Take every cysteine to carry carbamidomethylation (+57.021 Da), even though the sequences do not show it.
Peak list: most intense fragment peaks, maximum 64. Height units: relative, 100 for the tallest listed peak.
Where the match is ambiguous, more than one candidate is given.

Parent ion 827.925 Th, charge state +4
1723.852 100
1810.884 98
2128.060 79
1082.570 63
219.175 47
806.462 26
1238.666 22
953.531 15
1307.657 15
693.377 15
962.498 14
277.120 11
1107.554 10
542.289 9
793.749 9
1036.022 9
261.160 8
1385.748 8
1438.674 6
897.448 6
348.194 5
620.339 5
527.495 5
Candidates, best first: {"FRIFELFEVGFLSPATFTVYEYHRPDK": "fairly confident"}
PTMs: none | Calculated monoisotopic mass: 3307.6706 Da | Cleavages seen: 10 of 26 | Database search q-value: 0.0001 | Source protein: Complement C5 (C5, P01031) | Location: 1477-1503 | Residues the ladder does not order: F1-E5, P14-F17, T18-K27
Ion assignments: 261.160 [int(IF)]; 277.120 [int(FE)]; 348.194 [int(FLS)]; 693.377 [b5]; 806.462 [b6]; 897.448 [y15-NH3++]; 953.531 [b7]; 962.498 [y16++]; 1036.022 [y17++]; 1082.570 [b8]; 1238.666 [b10]; 1307.657 [y10]; 1385.748 [b11]; 1723.852 [y14]; 1810.884 [y15]; 2128.060 [y18]

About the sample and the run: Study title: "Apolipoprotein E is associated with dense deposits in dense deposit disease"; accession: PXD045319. The sample under study is from Homo sapiens. The study compares the glomerular proteome of two forms of C3 glomerulopathy, dense deposit disease and C3 glomerulonephritis, to explain why deposits appear dense only in dense deposit disease. Glomeruli were laser-microdissected from kidney biopsies of patient cases and controls and analysed by label-free LC-MS/MS. Peptides were produced with trypsin as the protease.